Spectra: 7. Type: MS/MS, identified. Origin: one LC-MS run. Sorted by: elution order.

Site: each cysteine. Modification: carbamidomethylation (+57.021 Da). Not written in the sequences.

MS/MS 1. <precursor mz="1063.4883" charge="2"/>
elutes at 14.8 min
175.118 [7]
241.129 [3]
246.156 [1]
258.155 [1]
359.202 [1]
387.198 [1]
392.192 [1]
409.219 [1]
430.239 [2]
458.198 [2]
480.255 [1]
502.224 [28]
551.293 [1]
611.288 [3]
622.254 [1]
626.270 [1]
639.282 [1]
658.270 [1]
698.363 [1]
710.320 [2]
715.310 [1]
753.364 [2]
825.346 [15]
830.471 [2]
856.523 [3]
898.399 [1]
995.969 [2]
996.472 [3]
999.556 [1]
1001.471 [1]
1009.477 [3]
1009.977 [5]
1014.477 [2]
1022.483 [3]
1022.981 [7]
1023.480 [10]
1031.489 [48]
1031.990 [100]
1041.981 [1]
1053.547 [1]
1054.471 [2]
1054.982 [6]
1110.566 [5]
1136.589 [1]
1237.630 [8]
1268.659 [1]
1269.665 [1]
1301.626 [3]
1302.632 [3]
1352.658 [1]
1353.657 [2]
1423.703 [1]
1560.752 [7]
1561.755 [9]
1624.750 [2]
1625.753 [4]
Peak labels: 1031.990 (prec-CH4SO++ isotope), 1031.489 (prec-CH4SO++), 502.224 (b4), 825.346 (b7), 1561.755 (y14-CH4SO isotope), 1237.630 (y11-CH4SO), 1560.752 (y14-CH4SO), 175.118 (y1), 1054.982 (prec-NH3++), 1625.753 (y14 isotope), 611.288 (a5), 241.129 (b2-NH3), 1302.632 (y11 isotope), 1301.626 (y11), 1624.750 (y14), 710.320 (b6), 1353.657 (y12-CH4SO isotope), 387.198 (b3), 1053.547 (y9), 392.192 (y3-NH3), 1352.658 (y12-CH4SO), 246.156 (y2), 258.155 (b2), 622.254 (b5-NH3), 551.293 (y5), 698.363 (y6), 480.255 (y4), 409.219 (y3), 639.282 (b5), 359.202 (a3), 1136.589 (y10-CH4SO), 658.270 (b11++)
Candidate peptides:
- TREDHADTM(ox)NQLFAAYAR, probability 0.99

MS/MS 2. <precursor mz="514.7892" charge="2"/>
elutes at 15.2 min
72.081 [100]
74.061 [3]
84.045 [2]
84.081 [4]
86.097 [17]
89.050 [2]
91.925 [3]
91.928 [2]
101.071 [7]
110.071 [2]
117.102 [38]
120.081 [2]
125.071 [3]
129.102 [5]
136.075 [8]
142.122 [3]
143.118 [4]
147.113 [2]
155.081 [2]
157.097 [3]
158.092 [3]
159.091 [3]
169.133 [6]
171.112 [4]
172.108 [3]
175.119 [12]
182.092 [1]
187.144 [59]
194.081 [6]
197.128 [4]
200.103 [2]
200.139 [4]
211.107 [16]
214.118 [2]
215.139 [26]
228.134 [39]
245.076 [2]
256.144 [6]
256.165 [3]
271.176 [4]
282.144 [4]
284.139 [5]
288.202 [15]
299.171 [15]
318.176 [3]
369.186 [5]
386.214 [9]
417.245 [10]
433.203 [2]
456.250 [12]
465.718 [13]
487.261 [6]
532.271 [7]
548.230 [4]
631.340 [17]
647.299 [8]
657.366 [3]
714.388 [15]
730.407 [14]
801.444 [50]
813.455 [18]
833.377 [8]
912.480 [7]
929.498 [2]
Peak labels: 72.081 (imm V), 801.444 (y7), 228.134 (b2), 86.097 (imm L/I), 631.340 (y5), 211.107 (b2-NH3), 288.202 (y2), 299.171 (b3), 730.407 (y6), 175.119 (y1), 456.250 (y8-H2O++), 417.245 (y3), 101.071 (imm Q), 532.271 (y4), 912.480 (y8-NH3), 200.139 (a2), 271.176 (a3), 282.144 (b3-NH3), 171.112 (int(AV)), 143.118 (int(AV-CO)), 172.108 (int(QA-CO)), 158.092 (y1-NH3), 200.103 (int(QA)), 929.498 (y8), 84.045 (imm E-H2O), 245.076 (int(DE))
Candidate peptides:
- VQAVVDELR, probability 0.99
Probable second peptide in the scan: VPWVDDNGK (2+, m/z 515.25): 147.113 (y1), 197.128 (b2), 318.176 (y3), 433.203 (y4), 548.230 (y5), 647.299 (y6), 833.377 (y7)

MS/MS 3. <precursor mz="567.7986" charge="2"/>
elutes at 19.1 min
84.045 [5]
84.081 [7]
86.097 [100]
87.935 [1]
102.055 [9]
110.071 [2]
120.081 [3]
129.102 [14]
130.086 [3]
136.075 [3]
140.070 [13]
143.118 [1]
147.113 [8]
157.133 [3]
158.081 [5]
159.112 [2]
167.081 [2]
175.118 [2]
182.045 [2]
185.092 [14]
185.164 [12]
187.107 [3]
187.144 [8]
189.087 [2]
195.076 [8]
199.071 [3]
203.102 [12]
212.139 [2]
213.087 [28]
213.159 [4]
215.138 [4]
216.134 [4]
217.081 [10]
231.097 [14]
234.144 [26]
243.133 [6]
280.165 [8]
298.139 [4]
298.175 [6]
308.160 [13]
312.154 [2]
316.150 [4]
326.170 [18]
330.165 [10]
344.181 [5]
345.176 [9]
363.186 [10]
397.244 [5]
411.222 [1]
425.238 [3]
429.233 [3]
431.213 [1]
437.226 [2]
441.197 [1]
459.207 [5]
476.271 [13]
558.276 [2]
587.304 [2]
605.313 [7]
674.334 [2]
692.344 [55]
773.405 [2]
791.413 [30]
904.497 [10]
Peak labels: 86.097 (imm L/I), 692.344 (y6), 791.413 (y7), 213.087 (b2-H2O), 234.144 (y2), 326.170 (b3-H2O), 231.097 (b2), 129.102 (y1-H2O), 476.271 (y4), 185.164 (int(IV-CO)), 203.102 (a2), 363.186 (y3), 904.497 (y8), 330.165 (int(SEL)), 217.081 (int(SE)), 345.176 (y3-H2O), 102.055 (a1), 187.144 (int(TI-CO)), 147.113 (y1), 605.313 (y5), 84.081 (imm K-NH3), 243.133 (int(EL)), 84.045 (imm E-H2O), 459.207 (int(SELE)), 344.181 (b3), 215.138 (int(TI)), 216.134 (y2-H2O), 213.159 (int(IV)), 316.150 (int(VSE)), 298.139 (int(VSE-H2O)), 187.107 (int(VS)), 130.086 (y1-NH3), 429.233 (int(IVSE)), 425.238 (b4-H2O), 199.071 (int(SE-H2O)), 773.405 (y7-H2O), 312.154 (int(SEL-H2O)), 674.334 (y6-H2O), 587.304 (y5-H2O), 159.112 (int(VS-CO)), 189.087 (int(SE-CO))
Candidate peptides:
- ETIVSELESK, probability 0.99

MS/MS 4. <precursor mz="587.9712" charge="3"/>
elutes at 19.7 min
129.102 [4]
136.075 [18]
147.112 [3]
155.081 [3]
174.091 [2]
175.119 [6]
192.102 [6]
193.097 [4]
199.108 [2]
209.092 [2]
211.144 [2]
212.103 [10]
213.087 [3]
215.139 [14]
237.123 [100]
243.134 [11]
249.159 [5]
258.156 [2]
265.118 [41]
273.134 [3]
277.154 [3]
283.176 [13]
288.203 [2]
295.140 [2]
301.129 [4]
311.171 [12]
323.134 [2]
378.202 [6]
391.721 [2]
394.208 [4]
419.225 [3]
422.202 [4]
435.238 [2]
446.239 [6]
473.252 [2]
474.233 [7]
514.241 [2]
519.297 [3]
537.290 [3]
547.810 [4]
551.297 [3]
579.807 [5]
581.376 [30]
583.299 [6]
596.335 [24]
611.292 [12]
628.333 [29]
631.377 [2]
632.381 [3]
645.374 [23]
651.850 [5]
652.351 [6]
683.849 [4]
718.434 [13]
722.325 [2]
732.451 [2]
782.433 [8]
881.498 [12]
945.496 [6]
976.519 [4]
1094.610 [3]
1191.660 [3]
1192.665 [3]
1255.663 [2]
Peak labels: 237.123 (a2), 265.118 (b2), 581.376 (y5-CH4SO), 628.333 (y11++), 596.335 (y11-CH4SO++), 645.374 (y5), 136.075 (imm Y), 215.139 (int(LE-CO)), 718.434 (y6-CH4SO), 311.171 (int(PGGV)), 611.292 (int(PGGVYH)), 881.498 (y7-CH4SO), 243.134 (int(LE)), 212.103 (int(PGG)), 782.433 (y6), 474.233 (int(PGGVY)), 378.202 (b3), 945.496 (y7), 175.119 (y1), 249.159 (int(YL-CO)), 579.807 (y10++), 301.129 (int(YH)), 683.849 (y12-H2O++), 547.810 (y10-CH4SO++), 155.081 (int(PG)), 1094.610 (y10-CH4SO), 1192.665 (y11-CH4SO isotope), 551.297 (y9++), 519.297 (y9-CH4SO++), 1191.660 (y11-CH4SO), 273.134 (int(YH-CO)), 277.154 (int(YL)), 391.721 (y6++), 1255.663 (y11), 258.156 (y2-CH4SO), 473.252 (y7++), 435.238 (y3), 211.144 (int(PL))
Candidate peptides:
- TYLEPGGVYHPLIM(ox)R, probability 0.99

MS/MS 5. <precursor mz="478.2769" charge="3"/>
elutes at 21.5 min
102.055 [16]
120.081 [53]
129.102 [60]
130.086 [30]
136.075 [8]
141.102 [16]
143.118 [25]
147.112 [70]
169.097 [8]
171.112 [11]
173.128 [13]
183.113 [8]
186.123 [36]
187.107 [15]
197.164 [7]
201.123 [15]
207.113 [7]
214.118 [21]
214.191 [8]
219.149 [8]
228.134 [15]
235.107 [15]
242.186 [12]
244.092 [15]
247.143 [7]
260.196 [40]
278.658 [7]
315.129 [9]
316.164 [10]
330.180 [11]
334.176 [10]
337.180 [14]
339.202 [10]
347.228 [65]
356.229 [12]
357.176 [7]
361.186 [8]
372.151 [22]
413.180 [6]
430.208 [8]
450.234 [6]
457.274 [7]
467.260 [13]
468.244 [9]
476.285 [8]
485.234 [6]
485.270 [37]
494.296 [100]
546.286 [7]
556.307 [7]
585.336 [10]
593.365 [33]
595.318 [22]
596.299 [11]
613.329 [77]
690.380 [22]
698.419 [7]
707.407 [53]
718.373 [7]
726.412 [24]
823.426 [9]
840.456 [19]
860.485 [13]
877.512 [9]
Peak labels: 494.296 (y4), 613.329 (b6), 147.112 (y1), 347.228 (y3), 129.102 (y1-H2O), 120.081 (imm F), 707.407 (y6), 260.196 (y2), 485.270 (b4), 186.123 (int(NV-CO)), 593.365 (y5), 130.086 (y1-NH3), 143.118 (int(GL-CO)), 726.412 (b7), 690.380 (y6-NH3), 372.151 (int(NEAG)), 595.318 (b6-H2O), 214.118 (int(NV)), 840.456 (b8), 102.055 (imm E), 244.092 (int(NE)), 228.134 (int(LN)), 235.107 (int(FS)), 201.123 (int(SL)), 173.128 (int(SL-CO)), 467.260 (b4-H2O), 860.485 (y8-NH3), 242.186 (b2), 356.229 (b3), 171.112 (int(GL)), 596.299 (b6-NH3), 334.176 (int(VFS)), 316.164 (int(VFS-H2O)), 339.202 (b3-NH3), 585.336 (a6), 877.512 (y8), 823.426 (b8-NH3), 315.129 (int(NEA)), 468.244 (b4-NH3), 361.186 (int(NVF)), 214.191 (a2), 219.149 (int(VF-CO)), 476.285 (y4-H2O), 183.113 (int(SL-H2O)), 457.274 (a4), 556.307 (b5), 247.143 (int(VF)), 698.419 (a7), 278.658 (b5++), 207.113 (int(FS-CO)), 357.176 (int(LNE))
Candidate peptides:
- KLNEAGLNVFSLK, probability 0.99

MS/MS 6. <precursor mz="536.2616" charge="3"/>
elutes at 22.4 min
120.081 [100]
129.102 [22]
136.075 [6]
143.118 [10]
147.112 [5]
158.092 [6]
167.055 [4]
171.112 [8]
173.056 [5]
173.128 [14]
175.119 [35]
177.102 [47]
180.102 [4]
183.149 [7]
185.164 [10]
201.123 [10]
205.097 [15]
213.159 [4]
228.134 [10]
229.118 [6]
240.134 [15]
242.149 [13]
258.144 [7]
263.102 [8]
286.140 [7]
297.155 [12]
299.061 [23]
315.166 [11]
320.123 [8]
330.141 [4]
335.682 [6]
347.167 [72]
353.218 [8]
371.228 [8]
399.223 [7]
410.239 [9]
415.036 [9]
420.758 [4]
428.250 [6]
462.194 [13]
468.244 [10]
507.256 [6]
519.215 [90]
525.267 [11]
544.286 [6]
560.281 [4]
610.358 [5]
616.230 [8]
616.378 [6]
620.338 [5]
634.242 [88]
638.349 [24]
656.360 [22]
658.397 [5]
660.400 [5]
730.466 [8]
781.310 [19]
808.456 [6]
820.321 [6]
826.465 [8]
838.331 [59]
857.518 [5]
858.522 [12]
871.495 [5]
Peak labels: 120.081 (imm F), 519.215 (y5), 634.242 (y6), 347.167 (y3), 838.331 (y8), 177.102 (int(GF-CO)), 175.119 (y1), 638.349 (b6-H2O), 656.360 (b6), 781.310 (y7), 205.097 (int(GF)), 240.134 (b2-H2O), 462.194 (y4), 201.123 (int(LD-CO)), 468.244 (b4-H2O), 228.134 (int(GIG)), 143.118 (int(LG-CO)), 826.465 (b8), 371.228 (b3), 353.218 (b3-H2O), 263.102 (int(FD)), 616.230 (y6-H2O), 320.123 (int(GFD)), 171.112 (int(LG)), 399.223 (int(LDLG)), 258.144 (b2), 286.140 (int(DLG)), 808.456 (b8-H2O), 820.321 (y8-H2O), 229.118 (int(LD)), 158.092 (y1-NH3), 173.056 (int(DG)), 330.141 (y3-NH3)
Candidate peptides:
- EKLDLGIGFDGDGDR, probability 0.99

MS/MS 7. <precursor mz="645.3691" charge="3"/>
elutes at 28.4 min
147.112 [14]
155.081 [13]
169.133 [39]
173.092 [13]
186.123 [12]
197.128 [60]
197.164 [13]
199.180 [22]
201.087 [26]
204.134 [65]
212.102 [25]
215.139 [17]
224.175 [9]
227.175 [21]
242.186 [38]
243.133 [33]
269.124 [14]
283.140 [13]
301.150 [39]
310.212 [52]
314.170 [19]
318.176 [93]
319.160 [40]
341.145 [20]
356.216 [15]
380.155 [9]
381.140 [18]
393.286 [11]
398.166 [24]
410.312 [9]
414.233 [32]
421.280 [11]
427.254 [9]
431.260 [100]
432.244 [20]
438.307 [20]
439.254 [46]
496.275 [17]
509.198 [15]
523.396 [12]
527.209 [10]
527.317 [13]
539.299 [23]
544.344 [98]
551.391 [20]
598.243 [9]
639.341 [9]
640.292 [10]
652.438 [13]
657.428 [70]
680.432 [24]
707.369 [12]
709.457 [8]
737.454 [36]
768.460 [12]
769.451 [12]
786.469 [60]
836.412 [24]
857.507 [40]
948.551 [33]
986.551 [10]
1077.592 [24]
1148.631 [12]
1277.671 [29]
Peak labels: 544.344 (y6), 657.428 (y7), 204.134 (y2), 786.469 (y8), 857.507 (y9), 948.551 (b9), 1277.671 (b12), 1077.592 (b10), 539.299 (b10++), 314.170 (int(AEL)), 147.112 (y1), 527.317 (y6-NH3), 1148.631 (b11), 768.460 (y8-H2O), 186.123 (y2-H2O), 769.451 (y8-NH3), 986.551 (y10), 639.341 (b12++)
Candidate peptides:
- IAHVLDISVEAELGVIAGK, probability 0.90

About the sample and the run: Sample details: organism: SEM1b microbial consortium (Ruminiclostridium thermocellum, Coprothermobacter proteolyticus, Methanothermobacter thermautotrophicus and others); material: cells from culture; medium: spruce cellulose medium; time: 18 h. The proteins had been digested by trypsin. Acquisition details: instrument Q Exactive, fragmentation HCD.